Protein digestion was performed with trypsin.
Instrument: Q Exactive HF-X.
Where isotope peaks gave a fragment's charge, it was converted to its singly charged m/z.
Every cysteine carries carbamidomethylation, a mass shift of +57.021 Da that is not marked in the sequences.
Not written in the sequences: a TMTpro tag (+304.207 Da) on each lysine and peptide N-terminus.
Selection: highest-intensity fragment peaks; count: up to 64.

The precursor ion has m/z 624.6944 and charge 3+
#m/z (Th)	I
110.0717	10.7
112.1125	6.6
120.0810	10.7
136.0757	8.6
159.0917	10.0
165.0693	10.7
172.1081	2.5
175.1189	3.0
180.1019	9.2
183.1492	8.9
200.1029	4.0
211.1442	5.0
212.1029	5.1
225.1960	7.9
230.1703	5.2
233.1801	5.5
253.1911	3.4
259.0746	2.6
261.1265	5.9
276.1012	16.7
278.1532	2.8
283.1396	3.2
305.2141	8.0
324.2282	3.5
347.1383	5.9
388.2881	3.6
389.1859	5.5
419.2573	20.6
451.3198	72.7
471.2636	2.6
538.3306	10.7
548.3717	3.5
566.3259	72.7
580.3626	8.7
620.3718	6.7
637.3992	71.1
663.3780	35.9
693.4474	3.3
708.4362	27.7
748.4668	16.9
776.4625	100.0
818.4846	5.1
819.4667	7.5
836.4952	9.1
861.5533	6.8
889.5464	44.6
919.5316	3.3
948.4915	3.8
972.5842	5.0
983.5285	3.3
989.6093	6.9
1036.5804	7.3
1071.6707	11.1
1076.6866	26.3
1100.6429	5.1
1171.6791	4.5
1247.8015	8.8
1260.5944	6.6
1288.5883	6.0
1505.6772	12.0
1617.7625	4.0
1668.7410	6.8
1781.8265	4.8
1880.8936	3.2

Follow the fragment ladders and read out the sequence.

The precursor at m/z 624.6944, charge 3+, has a neutral mass of 1871.061 Da.

y fragments, read from the C-terminus, starting with one water and one proton (19.018):
y1 451.3198: +432.3020 = K(+304.21)
y2 637.3992: +186.0794 = W
y3 708.4362: +71.0370 = A
y4 836.4952: +128.0590 = Q
y5 983.5285: +147.0333 = M(+15.99)
MH+ minus the last y ion: 888.54 = an unassigned stretch

b series, reading in from the N-terminus, initial value a proton (1.007):
b1 419.2573: +418.2500 = N with the terminal +304.21
b2 566.3259: +147.0686 = F
b3 663.3780: +97.0521 = P
b4 776.4625: +113.0845 = L/I
b5 889.5464: +113.0839 = L/I
b6 1036.5804: +147.0340 = M(+15.99)

Match: NFPLLM[Oxidation]QAWK, calculated mass 1871.062 Da. Note that the steps do not separate L from I.

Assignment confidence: 0.99
Peak assignments:
120.0810 → Imm-F
159.0917 → Imm-W
172.1081 → QA-28 internal
183.1492 → PL-28 internal
200.1029 → QA internal
211.1442 → PL internal
261.1265 → LM[Oxidation] internal
276.1012 → M[Oxidation]Q internal
305.2141 → cleaved tag
324.2282 → PLL internal
347.1383 → M[Oxidation]QA internal
389.1859 → LM[Oxidation]Q internal
419.2573 → b1
451.3198 → y1
471.2636 → PLLM[Oxidation] internal
538.3306 → a2
566.3259 → b2
620.3718 → y2-17
637.3992 → y2
663.3780 → b3
708.4362 → y3
748.4668 → a4
776.4625 → b4
818.4846 → y4-18
819.4667 → y4-17
836.4952 → y4
861.5533 → a5
889.5464 → b5
919.5316 → y5-64
972.5842 → b6-64
983.5285 → y5
1036.5804 → b6
1100.6429 → b7-64
1171.6791 → b8-64